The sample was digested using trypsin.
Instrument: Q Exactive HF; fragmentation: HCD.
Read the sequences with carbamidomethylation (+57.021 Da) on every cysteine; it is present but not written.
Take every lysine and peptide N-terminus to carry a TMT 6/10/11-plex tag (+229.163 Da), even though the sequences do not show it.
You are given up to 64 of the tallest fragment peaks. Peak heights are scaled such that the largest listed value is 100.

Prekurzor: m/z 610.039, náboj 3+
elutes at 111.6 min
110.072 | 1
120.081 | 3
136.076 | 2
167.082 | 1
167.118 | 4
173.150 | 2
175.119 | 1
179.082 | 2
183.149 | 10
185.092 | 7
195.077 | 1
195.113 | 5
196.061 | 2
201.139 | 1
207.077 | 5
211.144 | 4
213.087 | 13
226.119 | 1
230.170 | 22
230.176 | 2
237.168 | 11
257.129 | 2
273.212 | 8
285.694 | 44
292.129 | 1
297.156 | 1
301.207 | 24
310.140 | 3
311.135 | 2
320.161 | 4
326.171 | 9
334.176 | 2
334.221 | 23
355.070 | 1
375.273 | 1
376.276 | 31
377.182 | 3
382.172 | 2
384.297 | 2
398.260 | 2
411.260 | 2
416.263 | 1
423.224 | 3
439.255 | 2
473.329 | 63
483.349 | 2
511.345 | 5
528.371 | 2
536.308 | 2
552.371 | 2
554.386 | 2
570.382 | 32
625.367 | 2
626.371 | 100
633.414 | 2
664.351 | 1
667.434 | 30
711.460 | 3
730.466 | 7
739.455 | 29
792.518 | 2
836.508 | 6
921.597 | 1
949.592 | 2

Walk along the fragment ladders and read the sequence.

The precursor, m/z 610.039 with charge state 3+, has neutral mass 1827.095 Da.

From a start of water plus a proton (19.018), the y ions read from the C-terminal end:
y1 376.276: +357.258 = K(+229.16)
y2 473.329: +97.053 = P
y3 570.382: +97.053 = P
y4 667.434: +97.052 = P
Step from the final y ion to the whole peptide (MH+): 1160.67 = an unassigned stretch

Take a proton (1.007) as the start and read the b series from the N-terminus:
b1 301.207: +300.200 = A with the terminal +229.16
b2 398.260: +97.053 = P
b3 511.345: +113.085 = L/I
b4 626.371: +115.026 = D
b5 739.455: +113.084 = L/I
b6 836.508: +97.053 = P
b7 949.592: +113.084 = L/I

Given the precursor mass, the b ion at 949.592 and the y ion at 667.434 break bonds that are 212.08 apart: maybe D + P; order not shown

That gives APLDLPL{212.08}PPPK; these steps do not settle the rest. Mass does not tell L from I, so L stands for either.

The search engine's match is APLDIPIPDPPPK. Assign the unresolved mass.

212.08 = PD (calculated 212.080)
Whole peptide: calculated 1827.091 Da, measured 1827.095.

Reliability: very high, 99%
What each peak is: 376.276 = y1; 473.329 = y2; 237.168 = y2²⁺; 570.382 = y3; 285.694 = y3²⁺; 667.434 = y4; 334.221 = y4²⁺; 301.207 = b1; 398.260 = b2; 511.345 = b3; 626.371 = b4; 739.455 = b5; 836.508 = b6; 949.592 = b7; 552.371 = y3-H2O; 273.212 = a1; 483.349 = a3; 711.460 = a5; 921.597 = a7; 167.118 = int(PP-CO); 183.149 = int(PL-CO); 185.092 = int(PD-CO); 195.113 = int(PP); 211.144 = int(PL); 213.087 = int(PD); 310.140 = int(PDP); 326.171 = int(PLD); 423.224 = int(PIPD); 439.255 = int(PLDI); 536.308 = int(PLDIP); 230.170 = intact tag